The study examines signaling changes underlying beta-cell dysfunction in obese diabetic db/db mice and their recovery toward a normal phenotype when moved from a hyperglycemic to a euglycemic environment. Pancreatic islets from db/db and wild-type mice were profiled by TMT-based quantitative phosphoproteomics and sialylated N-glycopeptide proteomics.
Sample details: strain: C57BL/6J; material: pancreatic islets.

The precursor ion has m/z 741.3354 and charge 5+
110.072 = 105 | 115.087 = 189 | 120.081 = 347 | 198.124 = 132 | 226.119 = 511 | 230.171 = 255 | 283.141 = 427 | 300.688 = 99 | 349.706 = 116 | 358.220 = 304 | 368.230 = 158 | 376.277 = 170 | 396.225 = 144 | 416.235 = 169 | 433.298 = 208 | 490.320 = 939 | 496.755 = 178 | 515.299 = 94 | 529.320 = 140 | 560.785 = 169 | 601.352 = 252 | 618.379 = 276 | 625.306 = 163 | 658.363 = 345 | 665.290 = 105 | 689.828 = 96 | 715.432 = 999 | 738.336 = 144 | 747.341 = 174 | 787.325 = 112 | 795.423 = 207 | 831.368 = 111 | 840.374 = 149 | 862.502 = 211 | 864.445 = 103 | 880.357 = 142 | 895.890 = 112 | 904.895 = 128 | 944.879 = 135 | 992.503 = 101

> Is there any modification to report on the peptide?
Modified: yes (a TMT 6/10/11-plex tag on the N-terminus, phosphorylation on S6, phosphorylation on T19 and a TMT 6/10/11-plex tag on K29).

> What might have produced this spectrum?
{"(+229.16)-GELEHS(+79.97)QQEEDGEEAMVGT(+79.97)PQGLFPQGGK(+229.16)": 0.99}

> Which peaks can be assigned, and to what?
y5 at 715.43, y3 at 490.32, internal-PQ at 226.12, internal-PQG at 283.14, Imm-F at 120.08, b4 at 658.36, y5++ at 358.22, y4 at 618.38, cleaved tag at 230.17, y4-NH3 at 601.35, y6 at 862.50, y2 at 433.30, b5 at 795.42, b7-H3PO4++ at 496.76, b11-H3PO4++ at 747.34, y1 at 376.28, b8-H3PO4++ at 560.79, b2 at 416.24, b9-H3PO4++ at 625.31, b13-H3PO4++ at 840.37, internal-PQGL at 396.23, b13-H2O++ at 880.36, b3 at 529.32, b14-H2O++ at 944.88, internal-PQ-CO at 198.12, b14-H3PO4++ at 904.90, y5-NH3++ at 349.71, b11-H2O++ at 787.33, Imm-H at 110.07, b9-H2O++ at 665.29, b6-H3PO4 at 864.45, b7-H3PO4 at 992.50, b10-H3PO4++ at 689.83

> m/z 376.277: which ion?
The signal at m/z 376.277 corresponds to y1, namely the last residue (K), charge 1+.

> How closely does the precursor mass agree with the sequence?
Computed m/z 741.3345, giving +1.2 ppm error.